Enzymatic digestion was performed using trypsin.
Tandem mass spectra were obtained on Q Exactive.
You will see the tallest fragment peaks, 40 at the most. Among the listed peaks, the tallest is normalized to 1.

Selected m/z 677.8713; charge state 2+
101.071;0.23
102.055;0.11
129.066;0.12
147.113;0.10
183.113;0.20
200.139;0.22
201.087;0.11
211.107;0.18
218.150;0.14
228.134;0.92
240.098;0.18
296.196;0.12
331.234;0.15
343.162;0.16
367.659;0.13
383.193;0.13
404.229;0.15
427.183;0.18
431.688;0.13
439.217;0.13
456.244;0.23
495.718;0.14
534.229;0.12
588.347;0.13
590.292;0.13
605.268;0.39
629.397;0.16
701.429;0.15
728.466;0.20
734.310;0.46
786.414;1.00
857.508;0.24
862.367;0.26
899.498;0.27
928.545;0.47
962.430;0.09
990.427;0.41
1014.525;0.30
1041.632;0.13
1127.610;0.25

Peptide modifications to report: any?
No, none.

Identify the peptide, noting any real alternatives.
LNLDLPVADWAK [0.99]

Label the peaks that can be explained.
147.113  y(1)
218.150  y(2)
404.229  y(3)
590.292  y(5)
786.414  y(7)
899.498  y(8)
1014.525  y(9)
1127.610  y(10)
228.134  b(2)
456.244  b(4)
211.107  b(2)-NH3
439.217  b(4)-NH3
200.139  a(2)
343.162  int(NLD)
383.193  int(PVAD)

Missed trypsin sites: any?
None were missed.